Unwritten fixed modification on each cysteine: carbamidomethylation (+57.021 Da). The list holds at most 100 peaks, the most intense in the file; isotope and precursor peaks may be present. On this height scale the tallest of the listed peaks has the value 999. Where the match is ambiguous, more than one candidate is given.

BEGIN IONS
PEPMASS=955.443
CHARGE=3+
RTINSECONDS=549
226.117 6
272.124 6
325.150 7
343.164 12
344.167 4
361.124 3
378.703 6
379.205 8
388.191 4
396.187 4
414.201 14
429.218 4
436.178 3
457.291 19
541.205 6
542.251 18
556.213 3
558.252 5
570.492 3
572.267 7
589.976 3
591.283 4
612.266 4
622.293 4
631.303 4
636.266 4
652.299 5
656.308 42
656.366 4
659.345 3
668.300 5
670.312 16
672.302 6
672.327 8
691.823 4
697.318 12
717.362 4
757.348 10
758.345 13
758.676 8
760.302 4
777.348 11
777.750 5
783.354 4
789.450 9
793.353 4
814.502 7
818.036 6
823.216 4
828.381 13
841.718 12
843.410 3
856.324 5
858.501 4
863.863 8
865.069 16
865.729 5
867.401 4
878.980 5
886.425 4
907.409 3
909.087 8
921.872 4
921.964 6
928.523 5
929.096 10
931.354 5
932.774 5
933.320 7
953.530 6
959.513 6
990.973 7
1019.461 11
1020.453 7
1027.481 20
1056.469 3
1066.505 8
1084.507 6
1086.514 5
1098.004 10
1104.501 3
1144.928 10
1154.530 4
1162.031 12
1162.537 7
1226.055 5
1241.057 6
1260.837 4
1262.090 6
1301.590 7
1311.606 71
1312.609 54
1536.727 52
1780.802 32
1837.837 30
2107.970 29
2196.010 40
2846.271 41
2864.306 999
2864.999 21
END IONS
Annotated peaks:
- 457.29: y4
- 659.35: y6 +SD
- 378.70: y7++ +P
- 572.27: y10++ +EEE
- 1311.61: y12 +PA
- 656.31: y12++
- 691.82: y13++ +A
- 1536.73: y15 +PG
- 1780.80: y17 +PM[Oxidation]
- 1837.84: y18 +G
- 2107.97: y22
- 1098.00: y23++ +S
- 1162.03: y24++ +Q
- 1226.06: y25++ +Q
- 865.07: y27+++ +AA
- 272.12: b3 +AAE
- 343.16: b4 +A
- 414.20: b5 +A
- 542.25: b6 +Q
- 670.31: b7 +Q
- 757.35: b8 +S
- 828.38: b9 +A
- 1027.48: b12 +GAA
- 1084.51: b13 +G
- 325.15: b4-H2O
- 396.19: b5-H2O
- 652.30: b7-H2O
- 867.40: b10-H2O
- 1066.51: b13-H2O
- 2864.31: precursor
- 226.12: int. AGP
- 344.17: b4 M+1
- 1162.54: y24++ M+1
- 1312.61: y12 M+1
Best candidate: AAEAAQQSAGAAGPM[Oxidation]PGAPAEEEPSDGPRK
ID confidence: 0.90
Calculated monoisotopic mass: 2863.3043 Da; Bond coverage: 16 of 29; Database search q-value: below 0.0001; From protein: Chaperone protein DnaK (dnaK, B2UKV6)

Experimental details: Species: Akkermansia muciniphila ATCC BAA-835. Conditions of this sample: strain: ATCC BAA-835; treatment: monoculture; medium: BHI base medium; material: cell pellet; time: 24 h. The peptides come from proteins digested with trypsin. Which instrument? timsTOF Pro.